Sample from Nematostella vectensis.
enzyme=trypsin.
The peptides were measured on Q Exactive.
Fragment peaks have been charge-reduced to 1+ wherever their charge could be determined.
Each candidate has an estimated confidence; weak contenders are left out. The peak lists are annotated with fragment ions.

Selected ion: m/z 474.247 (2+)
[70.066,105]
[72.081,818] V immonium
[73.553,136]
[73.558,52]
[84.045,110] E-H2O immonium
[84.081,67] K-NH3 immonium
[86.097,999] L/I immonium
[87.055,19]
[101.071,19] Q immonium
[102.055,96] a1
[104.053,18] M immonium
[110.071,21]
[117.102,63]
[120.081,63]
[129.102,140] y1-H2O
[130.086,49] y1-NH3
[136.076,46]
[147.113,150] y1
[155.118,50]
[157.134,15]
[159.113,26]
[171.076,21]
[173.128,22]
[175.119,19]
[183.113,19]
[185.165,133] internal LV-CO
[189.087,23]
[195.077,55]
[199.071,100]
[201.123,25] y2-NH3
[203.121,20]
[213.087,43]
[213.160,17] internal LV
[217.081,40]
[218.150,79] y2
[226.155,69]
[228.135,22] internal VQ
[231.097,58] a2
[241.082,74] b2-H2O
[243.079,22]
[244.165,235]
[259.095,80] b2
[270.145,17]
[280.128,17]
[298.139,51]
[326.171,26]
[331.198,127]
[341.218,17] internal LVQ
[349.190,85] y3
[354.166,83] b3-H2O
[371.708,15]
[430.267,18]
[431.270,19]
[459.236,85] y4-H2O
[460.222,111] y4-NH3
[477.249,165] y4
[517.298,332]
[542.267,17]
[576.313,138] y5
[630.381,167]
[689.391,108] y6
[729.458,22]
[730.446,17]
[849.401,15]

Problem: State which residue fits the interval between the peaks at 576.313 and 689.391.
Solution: The separation is 113.078, consistent with leucine or isoleucine (L/I) at residue mass 113.084.

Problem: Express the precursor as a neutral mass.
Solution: Multiplying (m/z − 1.00728) by 2 gives a neutral mass of 946.479 Da.

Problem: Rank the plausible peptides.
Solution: {"EELVQMAK": 0.99}

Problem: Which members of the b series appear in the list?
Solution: b2.

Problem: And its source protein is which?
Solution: 14-3-3 domain-containing protein (NEMVEDRAFT_v1g184113, A7S0E0), residues 5 to 12.

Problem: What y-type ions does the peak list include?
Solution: y1, y2, y3, y4, y5 and y6.